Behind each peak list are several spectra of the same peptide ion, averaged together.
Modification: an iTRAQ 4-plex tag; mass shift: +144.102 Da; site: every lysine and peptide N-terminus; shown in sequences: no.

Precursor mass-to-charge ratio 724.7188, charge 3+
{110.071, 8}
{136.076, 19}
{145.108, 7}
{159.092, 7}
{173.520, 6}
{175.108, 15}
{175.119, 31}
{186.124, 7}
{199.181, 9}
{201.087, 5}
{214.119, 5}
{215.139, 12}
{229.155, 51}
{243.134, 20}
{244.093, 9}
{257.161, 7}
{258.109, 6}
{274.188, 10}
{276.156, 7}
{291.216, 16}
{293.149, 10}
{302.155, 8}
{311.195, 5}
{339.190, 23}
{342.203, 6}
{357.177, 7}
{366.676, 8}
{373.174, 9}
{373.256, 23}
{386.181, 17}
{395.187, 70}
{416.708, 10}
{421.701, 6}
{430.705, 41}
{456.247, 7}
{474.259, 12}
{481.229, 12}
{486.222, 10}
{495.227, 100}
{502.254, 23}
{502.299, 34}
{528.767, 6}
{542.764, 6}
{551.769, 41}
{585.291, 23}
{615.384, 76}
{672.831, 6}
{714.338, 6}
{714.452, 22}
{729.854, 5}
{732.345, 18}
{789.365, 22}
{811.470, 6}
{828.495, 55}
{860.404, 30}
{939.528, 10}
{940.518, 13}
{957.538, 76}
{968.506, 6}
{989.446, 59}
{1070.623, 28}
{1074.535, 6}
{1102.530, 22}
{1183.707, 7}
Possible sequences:
1. GHYTEGAELIENVLEVVR (0.99)
Mods: only the fixed ones; Molecular formula: C93[13C]3H154N25[15N]O31; Calculated monoisotopic mass: 2171.1344 Da; Matched intensity: 87%; Order not shown by the fragments: G1-H2
Fragment ions:
* 110.07 = immonium H
* 136.08 = immonium Y
* 145.11 = tag ion
* 175.12 = y1
* 186.12 = int. NV-CO
* 201.09 = int. AE
* 214.12 = int. NV
* 215.14 = int. EL-CO
* 243.13 = int. EL
* 244.09 = int. EN
* 257.16 = y2-NH3
* 258.11 = int. EGA
* 274.19 = y2
* 293.15 = b4-H2O^2
* 302.16 = b4^2
* 311.20 = a2
* 339.19 = b2
* 342.20 = int. VLE
* 357.18 = int. IEN
* 366.68 = b5^2
* 373.26 = y3
* 386.18 = b6-H2O^2
* 395.19 = b6^2
* 421.70 = b7-H2O^2
* 430.71 = b7^2
* 456.25 = int. IENV
* 474.26 = a3
* 486.22 = b8-H2O^2
* 495.23 = b8^2
* 502.25 = b3
* 502.30 = y4
* 542.76 = b9-H2O^2
* 551.77 = b9^2
* 585.29 = b4-H2O
* 615.38 = y5
* 672.83 = b11^2
* 714.34 = b5-H2O
* 714.45 = y6
* 729.85 = b12^2
* 732.35 = b5
* 789.37 = b6
* 811.47 = y7-NH3
* 828.50 = y7
* 860.40 = b7
* 939.53 = y8-H2O
* 940.52 = y8-NH3
* 957.54 = y8
* 989.45 = b8
* 1070.62 = y9
* 1074.54 = a9
* 1102.53 = b9
* 1183.71 = y10

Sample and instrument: Organism: Plasmodium falciparum. Fragmentation was carried out by HCD.